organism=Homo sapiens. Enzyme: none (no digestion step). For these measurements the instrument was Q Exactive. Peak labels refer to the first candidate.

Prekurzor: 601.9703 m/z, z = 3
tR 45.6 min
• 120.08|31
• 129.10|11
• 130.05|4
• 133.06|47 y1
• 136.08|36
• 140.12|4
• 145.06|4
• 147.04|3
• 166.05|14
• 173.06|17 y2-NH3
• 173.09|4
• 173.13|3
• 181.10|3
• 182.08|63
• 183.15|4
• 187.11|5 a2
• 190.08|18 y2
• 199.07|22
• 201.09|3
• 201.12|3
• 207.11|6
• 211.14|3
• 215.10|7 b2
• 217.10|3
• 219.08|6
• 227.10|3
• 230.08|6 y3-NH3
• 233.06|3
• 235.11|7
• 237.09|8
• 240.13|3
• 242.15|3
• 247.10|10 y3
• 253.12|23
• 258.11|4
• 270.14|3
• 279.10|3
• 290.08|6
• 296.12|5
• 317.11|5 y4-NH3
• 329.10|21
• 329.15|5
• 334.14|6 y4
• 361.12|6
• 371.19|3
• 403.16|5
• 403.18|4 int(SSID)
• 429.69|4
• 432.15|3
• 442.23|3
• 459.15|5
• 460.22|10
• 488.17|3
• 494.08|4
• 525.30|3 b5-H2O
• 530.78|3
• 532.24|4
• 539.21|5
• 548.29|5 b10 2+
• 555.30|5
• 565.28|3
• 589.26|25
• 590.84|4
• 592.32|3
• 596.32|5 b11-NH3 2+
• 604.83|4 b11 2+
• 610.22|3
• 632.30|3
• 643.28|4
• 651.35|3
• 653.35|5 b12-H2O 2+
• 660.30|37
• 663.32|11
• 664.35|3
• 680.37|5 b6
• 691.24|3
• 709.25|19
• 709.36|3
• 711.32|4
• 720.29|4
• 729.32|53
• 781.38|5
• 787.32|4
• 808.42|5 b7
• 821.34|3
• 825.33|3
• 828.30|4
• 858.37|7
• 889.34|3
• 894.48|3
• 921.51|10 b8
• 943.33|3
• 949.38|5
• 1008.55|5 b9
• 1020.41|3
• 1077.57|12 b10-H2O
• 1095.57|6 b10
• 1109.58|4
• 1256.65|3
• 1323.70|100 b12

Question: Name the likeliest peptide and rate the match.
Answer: VDSKLHQLSSIDFSGGN
Chance of being right: 99%

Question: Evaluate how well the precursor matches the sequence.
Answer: The theoretical value, m/z 601.9672, yields a relative error of +5.1 ppm.